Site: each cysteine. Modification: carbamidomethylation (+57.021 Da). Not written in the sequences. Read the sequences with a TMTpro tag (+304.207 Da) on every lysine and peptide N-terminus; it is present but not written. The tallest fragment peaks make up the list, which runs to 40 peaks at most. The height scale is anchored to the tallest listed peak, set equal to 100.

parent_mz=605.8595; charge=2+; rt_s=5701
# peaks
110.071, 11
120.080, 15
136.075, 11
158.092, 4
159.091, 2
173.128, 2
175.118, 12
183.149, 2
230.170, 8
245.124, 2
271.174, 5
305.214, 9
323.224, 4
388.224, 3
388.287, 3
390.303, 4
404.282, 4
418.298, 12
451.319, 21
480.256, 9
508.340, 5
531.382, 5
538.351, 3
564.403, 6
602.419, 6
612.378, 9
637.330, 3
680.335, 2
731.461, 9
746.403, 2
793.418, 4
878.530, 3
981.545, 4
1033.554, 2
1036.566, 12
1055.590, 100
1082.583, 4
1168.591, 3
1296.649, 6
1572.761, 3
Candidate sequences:
- LLAEFASR	near certain, 99%
Modifications: only the fixed ones | Calculated monoisotopic mass: 1209.7042 Da | Error: +0.2 ppm | Intensity explained: 29% | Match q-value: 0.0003 | Taxon: Mus musculus | Precursor neutral mass: 1209.704 Da | Residues whose order the peaks leave open: A6-S7
Peak labels:
Imm-F: 120.08
y1-NH3: 158.09
y1: 175.12
y2-NH3: 245.12
cleaved tag: 305.21
a1: 390.30
b1: 418.30
y4: 480.26
b2: 531.38
b3: 602.42
y6: 680.34
b4: 731.46
y7: 793.42
b5: 878.53

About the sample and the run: Organism: Mus musculus. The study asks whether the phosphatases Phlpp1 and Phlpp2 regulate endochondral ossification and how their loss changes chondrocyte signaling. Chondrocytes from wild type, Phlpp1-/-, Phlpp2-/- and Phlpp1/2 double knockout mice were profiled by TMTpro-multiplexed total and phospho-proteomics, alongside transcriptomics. The digestion used trypsin. The measurements were made on Orbitrap Fusion Lumos.